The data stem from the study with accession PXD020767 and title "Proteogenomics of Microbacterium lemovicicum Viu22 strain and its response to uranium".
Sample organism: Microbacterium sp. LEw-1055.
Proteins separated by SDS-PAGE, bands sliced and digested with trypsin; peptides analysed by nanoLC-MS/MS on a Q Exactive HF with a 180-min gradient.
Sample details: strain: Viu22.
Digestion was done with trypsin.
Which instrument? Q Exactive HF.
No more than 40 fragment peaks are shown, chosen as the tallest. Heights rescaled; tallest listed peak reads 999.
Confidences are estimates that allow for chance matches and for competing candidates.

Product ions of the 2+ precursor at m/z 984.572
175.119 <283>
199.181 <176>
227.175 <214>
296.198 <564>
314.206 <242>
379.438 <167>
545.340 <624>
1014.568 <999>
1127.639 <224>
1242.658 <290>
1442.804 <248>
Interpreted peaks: 175.12 y1 +R | 545.34 y5 | 1014.57 y10 | 1127.64 y11 +L | 1242.66 y12 +D | 1442.80 y14 +TV | 227.18 b2 +LL | 314.21 b3 +S | 296.20 b3-18 | 199.18 a2
Ranking:
1. LLSLVTVDLPASVDTGVIR, high
Monoisotopic mass: 1967.1303 Da
Bond coverage: 8 of 18
Measured neutral mass: 1967.129 Da